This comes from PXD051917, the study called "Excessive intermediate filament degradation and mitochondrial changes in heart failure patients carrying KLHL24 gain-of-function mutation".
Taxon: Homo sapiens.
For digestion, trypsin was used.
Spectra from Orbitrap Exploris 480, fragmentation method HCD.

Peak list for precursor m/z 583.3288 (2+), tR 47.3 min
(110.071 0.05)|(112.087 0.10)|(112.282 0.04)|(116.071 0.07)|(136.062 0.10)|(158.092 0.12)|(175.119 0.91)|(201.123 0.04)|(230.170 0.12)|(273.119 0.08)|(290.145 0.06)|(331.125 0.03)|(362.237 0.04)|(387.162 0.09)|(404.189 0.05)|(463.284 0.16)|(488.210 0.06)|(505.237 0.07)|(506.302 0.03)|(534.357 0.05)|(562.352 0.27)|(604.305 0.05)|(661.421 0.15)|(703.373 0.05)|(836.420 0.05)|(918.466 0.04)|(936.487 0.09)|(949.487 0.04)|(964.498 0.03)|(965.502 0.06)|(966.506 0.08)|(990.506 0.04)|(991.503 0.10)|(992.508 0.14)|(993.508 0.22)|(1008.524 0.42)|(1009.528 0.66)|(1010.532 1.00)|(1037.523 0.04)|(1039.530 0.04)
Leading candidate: (+304.21)-GTVVTNDR (confidence 0.99)
Mods: a TMTpro tag on the N-terminus
Calculated mass: 1164.6423 Da
Precursor mass error: +0.6 ppm
Matched intensity: 40%
Backbone bonds with an ion: 7 of 7
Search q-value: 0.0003
Source protein: Plasma alpha-L-fucosidase (FUCA2, Q9BTY2)
Order not shown by the fragments: none
Peak annotations:
- imm(R-NH3), 112.087
- y1-NH3, 158.092
- y1, 175.119
- y2-NH3, 273.119
- y2, 290.145
- internal TND, 331.125
- b1, 362.237
- y3-NH3, 387.162
- y3, 404.189
- b2, 463.284
- y4-NH3, 488.210
- y4, 505.237
- a3, 534.357
- b3, 562.352
- y5, 604.305
- b4, 661.421
- y6, 703.373